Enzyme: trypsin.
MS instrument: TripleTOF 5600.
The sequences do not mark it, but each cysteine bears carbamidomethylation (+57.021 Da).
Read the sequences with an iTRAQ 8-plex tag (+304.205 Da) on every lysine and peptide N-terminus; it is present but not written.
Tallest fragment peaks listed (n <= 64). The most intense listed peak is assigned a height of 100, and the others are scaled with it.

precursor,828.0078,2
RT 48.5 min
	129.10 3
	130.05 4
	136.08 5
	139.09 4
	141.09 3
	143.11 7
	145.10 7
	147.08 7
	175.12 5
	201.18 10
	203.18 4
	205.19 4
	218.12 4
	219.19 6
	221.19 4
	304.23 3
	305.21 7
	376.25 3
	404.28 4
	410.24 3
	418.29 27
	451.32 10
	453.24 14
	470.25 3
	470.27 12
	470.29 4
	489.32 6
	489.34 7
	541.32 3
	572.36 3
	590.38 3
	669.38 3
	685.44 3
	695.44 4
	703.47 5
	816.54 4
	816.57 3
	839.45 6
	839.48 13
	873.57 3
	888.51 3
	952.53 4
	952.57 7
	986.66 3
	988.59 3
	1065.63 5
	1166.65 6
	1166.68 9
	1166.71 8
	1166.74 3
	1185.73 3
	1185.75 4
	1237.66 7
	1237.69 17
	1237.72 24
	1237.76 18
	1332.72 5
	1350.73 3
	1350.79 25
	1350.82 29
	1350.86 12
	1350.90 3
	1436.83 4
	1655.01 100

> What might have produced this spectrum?
LATLLGLQAPPTR [high]

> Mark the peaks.
175.12 is y1, 305.21 is whole tag, 418.29 is b1, 453.24 is y4-17, 470.27 is y4, 489.34 is b2, 541.32 is y5, 572.36 is b3-18, 590.38 is b3, 669.38 is y6, 703.47 is b4, 816.54 is b5, 839.48 is y8, 873.57 is b6, 952.57 is y9, 986.66 is b7, 1065.63 is y10, 1166.68 is y11, 1185.75 is b9, 1237.72 is y12

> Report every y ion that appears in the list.
y1, y4, y5, y6, y8, y9, y10, y11 and y12.